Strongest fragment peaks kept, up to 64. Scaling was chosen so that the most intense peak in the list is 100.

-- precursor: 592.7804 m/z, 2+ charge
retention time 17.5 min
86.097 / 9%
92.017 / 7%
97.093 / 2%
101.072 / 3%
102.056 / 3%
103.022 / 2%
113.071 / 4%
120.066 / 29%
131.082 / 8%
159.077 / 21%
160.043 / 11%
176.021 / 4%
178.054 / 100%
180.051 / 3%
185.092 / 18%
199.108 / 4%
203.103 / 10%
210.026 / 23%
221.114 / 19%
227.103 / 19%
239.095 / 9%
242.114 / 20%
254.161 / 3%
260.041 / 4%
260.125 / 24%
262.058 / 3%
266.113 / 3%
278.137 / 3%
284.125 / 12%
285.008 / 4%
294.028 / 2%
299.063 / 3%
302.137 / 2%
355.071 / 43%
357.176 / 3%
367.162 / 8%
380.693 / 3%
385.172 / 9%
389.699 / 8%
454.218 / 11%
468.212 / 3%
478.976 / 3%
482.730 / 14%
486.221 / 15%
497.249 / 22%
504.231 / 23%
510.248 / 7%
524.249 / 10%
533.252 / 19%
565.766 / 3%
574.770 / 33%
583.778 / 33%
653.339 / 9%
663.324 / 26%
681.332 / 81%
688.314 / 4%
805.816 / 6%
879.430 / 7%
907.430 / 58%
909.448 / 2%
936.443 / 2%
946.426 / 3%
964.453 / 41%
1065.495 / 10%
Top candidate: RPGGEPSPEGTT, probability 99%
Calculated mass: 1183.5469 Da | Share of listed intensity explained: 64% | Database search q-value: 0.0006 | Neutral mass: 1183.546 Da | Specificity: one end was not made by the enzyme
Ion assignments: y1-H2O = 102.056, y1 = 120.066, internal GT-CO = 131.082, internal GT = 159.077, internal PS = 185.092, internal EP-CO = 199.108, y2-H2O = 203.103, y2 = 221.114, internal EP = 227.103, b2 = 254.161, y3-H2O = 260.125, internal GEP-H2O = 266.113, y3 = 278.137, internal GEP = 284.125, b8-H2O(2+) = 380.693, internal PEGT = 385.172, b8(2+) = 389.699, b9(2+) = 454.218, internal PSPEG = 468.212, b10(2+) = 482.730, y5-H2O = 486.221, b5 = 497.249, y5 = 504.231, b11-H2O(2+) = 524.249, b11(2+) = 533.252, precursor-H2O(2+) = 583.778, a7 = 653.339, b7-H2O = 663.324, b7 = 681.332, y7 = 688.314, a9 = 879.430, b9 = 907.430, b10 = 964.453, b11 = 1065.495

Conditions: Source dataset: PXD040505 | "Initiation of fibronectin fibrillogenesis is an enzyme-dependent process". The analysed material came from Homo sapiens. The proteins underwent trypsin digestion. Tandem mass spectra were obtained by HCD.